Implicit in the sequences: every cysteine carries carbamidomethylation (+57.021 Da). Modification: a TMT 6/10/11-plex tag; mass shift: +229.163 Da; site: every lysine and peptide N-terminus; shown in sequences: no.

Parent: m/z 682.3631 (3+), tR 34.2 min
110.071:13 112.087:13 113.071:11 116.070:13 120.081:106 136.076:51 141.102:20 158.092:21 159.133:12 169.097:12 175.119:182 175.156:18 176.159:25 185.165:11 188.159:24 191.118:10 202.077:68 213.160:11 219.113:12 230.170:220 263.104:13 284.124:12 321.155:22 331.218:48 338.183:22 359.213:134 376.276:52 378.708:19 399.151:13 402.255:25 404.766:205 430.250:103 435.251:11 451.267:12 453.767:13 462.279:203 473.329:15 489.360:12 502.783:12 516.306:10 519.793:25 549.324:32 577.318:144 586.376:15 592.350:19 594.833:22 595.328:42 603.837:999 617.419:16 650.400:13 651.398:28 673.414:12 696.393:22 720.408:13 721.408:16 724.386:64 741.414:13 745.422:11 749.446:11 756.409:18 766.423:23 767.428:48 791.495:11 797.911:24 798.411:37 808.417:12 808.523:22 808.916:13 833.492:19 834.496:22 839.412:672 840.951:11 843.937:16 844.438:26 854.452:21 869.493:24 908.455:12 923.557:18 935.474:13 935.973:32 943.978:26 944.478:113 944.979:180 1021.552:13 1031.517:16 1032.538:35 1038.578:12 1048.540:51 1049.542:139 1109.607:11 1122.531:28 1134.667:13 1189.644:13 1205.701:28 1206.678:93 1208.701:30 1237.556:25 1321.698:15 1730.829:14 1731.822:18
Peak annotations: 603.837: y8++, 839.412: b5, 230.170: intact tag, 404.766: y4++, 462.279: y5++, 175.119: y1, 577.318: b3, 359.213: b1, 120.081: immonium F, 430.250: b2, 1206.678: y8, 724.386: b4, 136.076: immonium Y, 331.218: a1, 595.328: y8-NH3++, 798.411: b10++ M+1, 549.324: a3, 1122.531: b8, 844.438: y12++ M+1, 519.793: y6++, 402.255: a2, 1237.556: b9, 869.493: int(PADDKL), 797.911: b10++, 338.183: y2, 321.155: y2-NH3, 594.833: y8-H2O++, 696.393: a4, 808.523: y4, 158.092: y1-NH3, 854.452: b11++, 141.102: int(PA-CO), 756.409: int(PADDK), 923.557: y5, 843.937: y12++, 1321.698: y9, 586.376: int(DKL), 399.151: int(DPAD), 112.087: immonium R-NH3, 1189.644: y8-NH3, 1021.552: y6-NH3, 808.916: y11++ M+1, 263.104: int(FD), 453.767: y5-NH3++, 284.124: int(DPA), 451.267: y3, 1038.578: y6, 169.097: int(PA), 219.113: int(AF), 808.417: y11++, 791.495: y4-NH3, 1109.607: y7, 191.118: int(AF-CO)
Peptide candidates:
* EAFFDPADDKLYR 99%
Mods: only the fixed ones
Chemical formula: C89[13C]8H143N19[15N]2O27
Precursor error: +0.2 ppm
Explained intensity: 75%
Precursor neutral mass: 2044.067 Da

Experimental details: The sample was obtained from Chryseobacterium sp. P567. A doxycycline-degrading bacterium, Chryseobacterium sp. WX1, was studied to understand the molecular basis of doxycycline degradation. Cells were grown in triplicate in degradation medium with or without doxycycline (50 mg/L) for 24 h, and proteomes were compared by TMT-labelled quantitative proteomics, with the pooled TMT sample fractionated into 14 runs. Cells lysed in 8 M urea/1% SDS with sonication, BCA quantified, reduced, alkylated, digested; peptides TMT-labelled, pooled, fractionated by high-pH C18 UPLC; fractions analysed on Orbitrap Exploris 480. Experimental condition: strain: WX1; material: cells; time: 24 h; medium: doxycycline degradation medium. Peptides were generated by digestion with trypsin. The peptide ions were fragmented by HCD; the mass spectrometer was Orbitrap Exploris 480.